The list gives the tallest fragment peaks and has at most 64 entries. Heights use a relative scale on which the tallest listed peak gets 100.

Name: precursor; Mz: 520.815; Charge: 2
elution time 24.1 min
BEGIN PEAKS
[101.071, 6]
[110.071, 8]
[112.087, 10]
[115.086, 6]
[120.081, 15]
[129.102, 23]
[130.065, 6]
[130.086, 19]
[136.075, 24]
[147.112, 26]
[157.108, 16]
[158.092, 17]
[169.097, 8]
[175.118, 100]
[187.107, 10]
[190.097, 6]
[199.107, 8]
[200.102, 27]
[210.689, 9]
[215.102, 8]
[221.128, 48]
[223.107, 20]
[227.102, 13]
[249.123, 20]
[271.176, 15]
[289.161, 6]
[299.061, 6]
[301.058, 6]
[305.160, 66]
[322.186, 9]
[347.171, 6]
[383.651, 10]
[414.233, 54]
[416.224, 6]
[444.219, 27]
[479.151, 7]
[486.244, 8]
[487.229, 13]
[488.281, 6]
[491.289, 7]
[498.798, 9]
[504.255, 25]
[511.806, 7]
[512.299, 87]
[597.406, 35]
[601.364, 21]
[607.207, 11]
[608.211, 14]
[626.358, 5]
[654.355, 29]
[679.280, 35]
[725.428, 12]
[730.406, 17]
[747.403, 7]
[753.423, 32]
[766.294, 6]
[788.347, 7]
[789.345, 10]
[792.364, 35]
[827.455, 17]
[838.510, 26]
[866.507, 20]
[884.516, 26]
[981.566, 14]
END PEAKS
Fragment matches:
175.118  y1
512.299  parent-NH3++
597.406  y5
753.423  b7
654.355  b6
444.219  b4
884.516  y8
838.510  a8
866.507  b8
158.092  y1-NH3
157.108  y1-H2O
271.176  y2-NH3
725.428  a7
112.087  immonium R-NH3
511.806  parent-H2O++
416.224  a4
626.358  a6
Proposed peptide: RGTEPLVLR
Probability correct: 0.99
Alternatives: -
Modified residues: none
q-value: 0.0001
Precursor neutral mass: 1039.615 Da
Order taken from the database: G2-E4, P5-L6

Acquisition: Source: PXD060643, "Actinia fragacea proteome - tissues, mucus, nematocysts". Species sampled: Actinia fragacea. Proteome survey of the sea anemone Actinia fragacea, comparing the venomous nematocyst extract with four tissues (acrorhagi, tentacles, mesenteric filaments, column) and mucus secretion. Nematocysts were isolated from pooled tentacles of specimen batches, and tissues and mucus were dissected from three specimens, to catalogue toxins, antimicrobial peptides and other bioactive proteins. Sample details: material: nematocysts; extract: SDT buffer protein extract, trypsin digest. Protease: trypsin. Tandem mass spectra were obtained on Q Exactive HF.